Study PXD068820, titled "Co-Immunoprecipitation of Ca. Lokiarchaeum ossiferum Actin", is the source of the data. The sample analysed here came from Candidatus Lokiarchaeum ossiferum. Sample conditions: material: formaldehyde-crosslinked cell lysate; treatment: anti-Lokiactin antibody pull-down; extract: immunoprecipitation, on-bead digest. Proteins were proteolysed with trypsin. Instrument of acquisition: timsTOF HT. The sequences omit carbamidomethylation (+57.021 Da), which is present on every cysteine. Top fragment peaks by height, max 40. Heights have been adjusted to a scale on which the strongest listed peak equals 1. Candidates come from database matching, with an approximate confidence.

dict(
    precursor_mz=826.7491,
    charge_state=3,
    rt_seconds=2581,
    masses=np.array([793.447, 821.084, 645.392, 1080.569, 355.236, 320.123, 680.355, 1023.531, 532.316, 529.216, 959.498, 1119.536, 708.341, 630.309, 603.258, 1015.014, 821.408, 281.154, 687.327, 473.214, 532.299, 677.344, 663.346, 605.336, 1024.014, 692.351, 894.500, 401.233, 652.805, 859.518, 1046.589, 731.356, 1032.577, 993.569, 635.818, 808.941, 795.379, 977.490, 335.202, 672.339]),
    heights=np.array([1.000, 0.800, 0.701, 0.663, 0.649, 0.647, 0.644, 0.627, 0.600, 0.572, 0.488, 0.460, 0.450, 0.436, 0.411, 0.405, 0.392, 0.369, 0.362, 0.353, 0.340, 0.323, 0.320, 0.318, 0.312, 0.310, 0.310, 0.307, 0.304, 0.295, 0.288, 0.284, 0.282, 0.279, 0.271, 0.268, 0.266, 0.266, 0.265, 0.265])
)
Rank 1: N[Deamidated]GFIQSLKDDPSQ[Deamidated]STNVLGEAKK 0.85
Monoisotopic mass: 2477.2286 Da; Intensity explained: 35%; Bonds covered: 8 of 22; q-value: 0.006; Protein match: Immunoglobulin G-binding protein A (spa, P38507); Residues: 123-145; Protein's organism: Staphylococcus aureus; Observed mass: 2477.225 Da
Annotation: b3+ at 320.12, y5+ at 532.32, y6+ at 645.39, y13++ at 680.36, y15++ at 795.38, precursor-NH3+++ at 821.08, y18++ at 959.50, y19-NH3++ at 1015.01, y19++ at 1023.53, y10+ at 1046.59, b10+ at 1119.54